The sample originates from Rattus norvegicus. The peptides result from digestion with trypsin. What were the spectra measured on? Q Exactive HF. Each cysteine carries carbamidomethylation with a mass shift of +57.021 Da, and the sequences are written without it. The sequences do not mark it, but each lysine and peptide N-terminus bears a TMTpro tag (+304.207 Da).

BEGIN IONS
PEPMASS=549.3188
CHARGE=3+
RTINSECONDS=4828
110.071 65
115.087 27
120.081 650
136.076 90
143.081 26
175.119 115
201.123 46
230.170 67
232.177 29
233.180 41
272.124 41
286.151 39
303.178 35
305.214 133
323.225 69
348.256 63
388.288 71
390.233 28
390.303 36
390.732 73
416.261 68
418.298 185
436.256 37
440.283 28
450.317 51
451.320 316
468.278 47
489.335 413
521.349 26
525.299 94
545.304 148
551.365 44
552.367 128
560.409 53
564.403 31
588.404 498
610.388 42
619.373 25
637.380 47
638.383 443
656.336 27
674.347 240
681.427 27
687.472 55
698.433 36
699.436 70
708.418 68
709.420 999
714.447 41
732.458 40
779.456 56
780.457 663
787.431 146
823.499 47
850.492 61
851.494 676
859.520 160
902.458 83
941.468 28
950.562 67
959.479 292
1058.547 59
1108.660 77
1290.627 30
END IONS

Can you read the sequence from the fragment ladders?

Precursor neutral mass is 1644.935 Da (m/z 549.3188, charge state 3+).

From the C-terminus, the y series, with water plus one proton (19.018) as its origin:
y1 175.119: +156.101 = R
y2 303.178: +128.059 = Q
y3 416.261: +113.083 = L/I
y4 545.304: +129.043 = E
y5 674.347: +129.043 = E
y6 787.431: +113.084 = L/I
y7 902.458: +115.027 = D
y8 959.479: +57.021 = G
y9 1058.547: +99.068 = V
From the final y ion to the full peptide (MH+): 587.39 = an open gap

b ladder, starting at 1.007 for a proton, read from the N-terminus:
b1 418.298: +417.291 = L/I with the terminal +304.21
b2 489.335: +71.037 = A
b3 588.404: +99.069 = V
b4 687.472: +99.068 = V
b6 859.520: +172.048 = a gap consistent with D + G

We match the spectrum to LAVVGDLEEIQR, calculated mass 1644.937 Da. The masses do not tell L from I, so that choice is not read from the ladders.

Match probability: 99%
Fragment ions:
m/z 588.404: b3
m/z 489.335: b2
m/z 959.479: y8
m/z 674.347: y5
m/z 418.298: b1
m/z 859.520: b6
m/z 545.304: y4
m/z 787.431: y6
m/z 305.214: tag ion
m/z 175.119: y1
m/z 902.458: y7
m/z 416.261: y3
m/z 1058.547: y9
m/z 687.472: b4
m/z 560.409: a3
m/z 272.124: int VGD
m/z 286.151: y2-NH3
m/z 390.303: a1
m/z 303.178: y2
m/z 941.468: y8-H2O
m/z 656.336: y5-H2O